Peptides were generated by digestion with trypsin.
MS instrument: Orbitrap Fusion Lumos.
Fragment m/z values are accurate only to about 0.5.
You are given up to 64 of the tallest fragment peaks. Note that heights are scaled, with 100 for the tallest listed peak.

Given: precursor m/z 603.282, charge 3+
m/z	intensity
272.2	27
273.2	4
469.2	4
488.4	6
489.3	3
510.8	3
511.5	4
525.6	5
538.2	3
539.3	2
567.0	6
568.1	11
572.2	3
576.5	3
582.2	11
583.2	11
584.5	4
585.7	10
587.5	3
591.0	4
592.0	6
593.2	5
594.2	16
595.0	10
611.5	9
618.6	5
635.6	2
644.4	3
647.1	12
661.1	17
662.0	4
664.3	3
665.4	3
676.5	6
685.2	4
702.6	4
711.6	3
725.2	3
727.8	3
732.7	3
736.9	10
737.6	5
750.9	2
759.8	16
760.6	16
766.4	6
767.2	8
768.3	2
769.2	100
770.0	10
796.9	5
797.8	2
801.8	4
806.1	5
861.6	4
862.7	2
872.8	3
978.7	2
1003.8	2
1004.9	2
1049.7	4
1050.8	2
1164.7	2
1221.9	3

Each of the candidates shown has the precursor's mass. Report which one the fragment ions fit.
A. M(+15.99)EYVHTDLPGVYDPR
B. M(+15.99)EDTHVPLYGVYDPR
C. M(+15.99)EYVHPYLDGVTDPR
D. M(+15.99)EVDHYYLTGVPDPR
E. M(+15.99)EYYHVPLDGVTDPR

Candidate C, M(+15.99)EYVHPYLDGVTDPR. Matched b and y ions: 9 for A, 4 for B, 22 for C, 7 for D and 18 for E.

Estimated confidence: 99%
What each peak is:
- 272.2: y2
- 488.4: y4
- 525.6: b8^2
- 567.0: y10^2
- 587.5: y5
- 611.5: b10^2
- 635.6: y11^2
- 644.4: y6
- 661.1: b11^2
- 676.5: b5
- 685.2: y12^2
- 711.6: b12^2
- 759.8: b13-H2O^2 or y7
- 769.2: b13^2
- 1049.7: b8
- 1050.8: b8 M+1
- 1164.7: b9